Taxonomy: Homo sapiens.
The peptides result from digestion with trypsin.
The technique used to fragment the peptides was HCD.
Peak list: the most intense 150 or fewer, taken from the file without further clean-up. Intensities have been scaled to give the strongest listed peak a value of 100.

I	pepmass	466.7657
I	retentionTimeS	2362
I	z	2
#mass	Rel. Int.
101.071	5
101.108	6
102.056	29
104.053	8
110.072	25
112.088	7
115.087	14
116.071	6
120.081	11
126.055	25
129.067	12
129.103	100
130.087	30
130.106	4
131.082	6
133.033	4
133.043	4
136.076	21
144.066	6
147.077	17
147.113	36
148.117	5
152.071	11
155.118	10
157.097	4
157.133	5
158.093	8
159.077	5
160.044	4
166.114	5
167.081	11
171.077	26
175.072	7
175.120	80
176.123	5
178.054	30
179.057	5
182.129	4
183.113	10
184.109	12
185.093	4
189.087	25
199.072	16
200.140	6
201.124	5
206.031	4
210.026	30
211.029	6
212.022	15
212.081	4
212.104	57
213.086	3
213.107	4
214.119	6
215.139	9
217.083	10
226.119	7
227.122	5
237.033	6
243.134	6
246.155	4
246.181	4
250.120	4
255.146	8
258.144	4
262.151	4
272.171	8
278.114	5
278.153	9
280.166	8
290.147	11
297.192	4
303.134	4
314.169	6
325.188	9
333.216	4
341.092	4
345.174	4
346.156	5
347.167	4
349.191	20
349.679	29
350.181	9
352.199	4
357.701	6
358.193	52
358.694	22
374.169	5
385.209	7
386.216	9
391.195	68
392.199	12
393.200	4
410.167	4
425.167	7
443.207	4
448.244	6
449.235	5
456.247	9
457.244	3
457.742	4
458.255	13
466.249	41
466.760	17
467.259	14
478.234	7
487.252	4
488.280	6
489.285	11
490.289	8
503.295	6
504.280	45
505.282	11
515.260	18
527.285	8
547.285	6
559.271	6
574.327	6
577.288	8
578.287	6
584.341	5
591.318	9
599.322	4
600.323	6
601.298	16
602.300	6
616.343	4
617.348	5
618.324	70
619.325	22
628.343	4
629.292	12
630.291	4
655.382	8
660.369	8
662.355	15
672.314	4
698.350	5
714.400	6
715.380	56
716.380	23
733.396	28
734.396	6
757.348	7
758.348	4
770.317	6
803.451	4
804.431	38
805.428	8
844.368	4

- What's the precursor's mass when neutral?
  It is 931.517 Da, since (m/z − 1.00728) × 2 gives that value.

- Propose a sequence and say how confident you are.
  1) KAAALEAMK 99%

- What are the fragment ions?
  y1-H2O 129.10 | y7-H2O 715.38 | y7-H2O²⁺ 358.19 | y8 804.43 | y1 147.11 | y1-NH3 130.09 | Imm-E 102.06 | y7 733.40 | y7-H2O+i 716.38 | y7-H2O²⁺+i 358.69 | y3 349.19 | y6 662.36 | precursor-NH3²⁺ 458.26 | b2-NH3 183.11 | b4-NH3 325.19 | y2 278.15 | y5 591.32 | b7 655.38 | Imm-M 104.05 | y8+i 805.43 | int. AALE 385.21 | y4 478.23 | y7+i 734.40 | int. ALE 314.17 | a1 101.11 | b2 200.14 | int. AAA 214.12 | b6 584.34 | y1+i 148.12 | b2-H2O 182.13 | y1-H2O+i 130.11

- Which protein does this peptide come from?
  Stress-induced-phosphoprotein 1 (STIP1, P31948), residues 434 to 442.

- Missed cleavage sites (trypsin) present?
  The enzyme failed to cut after K1, giving a count of 1.

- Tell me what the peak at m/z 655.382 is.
  Assignment for m/z 655.382: b7, i.e. the first 7 residues (KAAALEA), charge 1+.

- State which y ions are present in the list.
  y1, y2, y3, y4, y5, y6, y7 and y8.